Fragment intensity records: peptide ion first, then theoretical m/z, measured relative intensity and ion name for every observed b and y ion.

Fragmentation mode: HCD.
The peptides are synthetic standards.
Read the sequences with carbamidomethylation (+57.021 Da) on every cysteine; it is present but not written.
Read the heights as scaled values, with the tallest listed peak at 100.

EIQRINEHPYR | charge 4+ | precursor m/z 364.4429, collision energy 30
435.235 [100] = y3
175.119 [20] = y1
218.121 [17] = y3++
338.182 [14] = y2
362.193 [14] = y8+++
404.879 [13] = y9+++
286.651 [7] = y4++
572.294 [7] = y4
408.193 [4] = y6++
442.574 [2] = y10+++
464.735 [2] = y7++
701.337 [1] = y5
754.421 [1] = b6
815.379 [1] = y6

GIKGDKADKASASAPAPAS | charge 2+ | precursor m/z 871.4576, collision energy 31
274.140 [100] = y3
734.891 [46] = b16++
442.230 [41] = y5
1300.686 [36] = b14
1468.775 [27] = b16
650.846 [17] = b14++
818.936 [15] = b18++
699.373 [14] = b15++
513.267 [8] = y6
785.415 [7] = b8
1142.616 [7] = b12
345.177 [6] = y4
471.256 [6] = b5
783.418 [6] = b17++
786.405 [6] = y17++
1229.648 [6] = b13
599.351 [4] = b6
984.547 [4] = b10
1443.707 [4] = y16
615.328 [3] = b13++
670.388 [3] = b7
913.510 [3] = b9
1071.579 [3] = b11
571.812 [2] = b12++
957.500 [2] = y11
1072.527 [2] = y12
1271.659 [2] = y14
1397.738 [2] = b15
177.087 [1] = y2
356.229 [1] = b4
600.299 [1] = y7
1386.686 [1] = y15

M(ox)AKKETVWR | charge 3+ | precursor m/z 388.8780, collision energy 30
361.198 [100] = y2
460.267 [39] = y3
561.314 [38] = y4
690.357 [20] = y5
175.119 [16] = y1
473.777 [12] = y7++
509.296 [12] = y8++
818.452 [12] = y6
409.730 [10] = y6++
302.660 [5] = b5++
281.161 [4] = y4++
219.080 [3] = b2
230.637 [3] = y3++
604.312 [3] = b5

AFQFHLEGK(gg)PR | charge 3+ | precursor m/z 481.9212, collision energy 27
613.325 [100] = y9++
686.860 [65] = y10++
549.296 [57] = y8++
475.762 [50] = y7++
700.374 [32] = y5
813.458 [31] = y6
571.331 [27] = y4
219.113 [21] = b2
272.172 [13] = y2
950.517 [10] = y7
347.171 [4] = b3
514.310 [3] = y3
407.233 [2] = y6++
1097.585 [2] = y8
631.299 [1] = b5

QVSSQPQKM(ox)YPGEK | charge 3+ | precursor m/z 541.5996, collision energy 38
430.230 [100] = y4
547.271 [56] = y9++
593.293 [33] = y5
147.113 [29] = y1
1093.535 [27] = y9
740.328 [20] = y6
868.423 [18] = y7
333.177 [16] = y3
698.332 [15] = y12++
297.150 [12] = y5++
276.155 [8] = y2
228.134 [7] = b2
402.198 [6] = b4
530.257 [6] = b5
434.715 [5] = y7++
654.816 [5] = y11++
996.482 [5] = y8
315.166 [4] = b3
498.745 [4] = y8++
215.618 [2] = y4++
747.867 [2] = y13++
597.285 [1] = b10++

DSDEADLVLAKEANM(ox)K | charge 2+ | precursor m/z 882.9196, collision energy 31
920.487 [100] = y8
633.200 [60] = b6
807.403 [60] = y7
1019.555 [60] = y9
746.284 [55] = b7
736.366 [38] = y6
447.136 [37] = b4
845.352 [33] = b8
518.173 [28] = b5
318.093 [26] = b3
1132.639 [26] = y10
1247.666 [26] = y11
608.271 [25] = y5
479.228 [21] = y4
659.855 [16] = y12++
724.377 [15] = y13++
825.406 [14] = y15++
408.191 [13] = y3
294.148 [12] = y2
1318.703 [12] = y12
203.066 [11] = b2
566.823 [11] = y10++
624.337 [10] = y11++
958.436 [10] = b9
781.890 [9] = y14++
147.113 [7] = y1
1029.474 [7] = b10
1286.611 [7] = b12
510.281 [5] = y9++
1357.648 [4] = b13
1471.691 [4] = b14
1447.746 [2] = y13